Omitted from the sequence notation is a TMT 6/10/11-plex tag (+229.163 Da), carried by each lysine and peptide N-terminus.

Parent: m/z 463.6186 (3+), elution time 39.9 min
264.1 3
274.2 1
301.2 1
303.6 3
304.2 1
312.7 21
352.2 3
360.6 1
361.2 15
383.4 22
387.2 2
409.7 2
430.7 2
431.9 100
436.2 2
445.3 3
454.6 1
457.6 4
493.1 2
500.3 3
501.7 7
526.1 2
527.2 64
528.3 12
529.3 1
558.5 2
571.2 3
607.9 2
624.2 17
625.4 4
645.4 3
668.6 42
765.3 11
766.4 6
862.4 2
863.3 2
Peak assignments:
mz,ion
387.2,y3 +IVR
500.3,y4 +L
571.2,y5 +A
765.3,y7 +PP
383.4,y7++
431.9,y8++ +P
527.2,b3 +APE
624.2,b4 +P
312.7,b4++
361.2,b5++ +P
409.7,b6++ +P
445.3,b7++ +A
501.7,b8++ +L
352.2,b5-H2O++
457.6,parent-H2O+++
528.3,b3 isotope
625.4,b4 isotope
766.4,y7 isotope
Leading candidate: APEPPPALIVR (0.99)
Modifications: only the fixed ones
Calculated monoisotopic mass: 1387.8390 Da
Mass error: -3.6 ppm
Explained intensity: 80%
Backbone bonds with an ion: 6 of 10
Protein: 3'-5' RNA helicase YTHDC2 (YTHDC2, Q9H6S0)
Protein positions: 797-807
Protein's organism: Homo sapiens
Observed mass: 1387.834 Da

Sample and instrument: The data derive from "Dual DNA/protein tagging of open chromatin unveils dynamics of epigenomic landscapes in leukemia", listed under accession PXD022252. Source species: Homo sapiens. The study introduces iDAPT, a combined transposase/peroxidase method that tags DNA and proteins at accessible chromatin, and uses iDAPT-MS to identify proteins bound to open chromatin. It was applied to human leukemia cell lines, including granulocytic differentiation of acute promyelocytic leukemia cells. Conditions are multiplexed by TMT labelling within each run. Recorded for this sample: material: nuclear lysate; extract: streptavidin enrichment of biotin-tagged chromatin proteins. Digestion of the proteins employed trypsin. The fragmentation method was CID, and the measurements were made on LTQ Orbitrap. MS2 resolution: low (0.5 m/z tolerance).